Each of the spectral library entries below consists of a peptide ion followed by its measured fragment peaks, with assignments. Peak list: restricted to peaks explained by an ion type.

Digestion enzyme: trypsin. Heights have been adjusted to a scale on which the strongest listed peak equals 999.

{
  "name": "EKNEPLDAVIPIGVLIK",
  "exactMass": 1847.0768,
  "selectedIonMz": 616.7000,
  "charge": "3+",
  "masses": [129.101,147.112,211.145,240.135,260.195,268.163,270.182,326.172,373.281,397.207,480.319,483.220,501.229,529.371,642.454,693.355,739.507,808.383,826.395,852.594,879.418,897.433,978.487,996.497],
  "heights": [82,57,59,25,37,81,83,64,66,44,201,54,40,137,72,34,999,24,78,122,107,179,99,168],
  "ion": ["y1-H2O","y1","int(PL)","b2-H2O","y2","int(PIG)","int(IGV)","int(PLD)","y3","int(PLDA)","int(PIGVL)","b4-H2O","b4","y5","y6","b6-H2O","y7","b7-H2O","b7","y8","b8-H2O","b8","b9-H2O","b9"]
}
Match confidence: high, 99%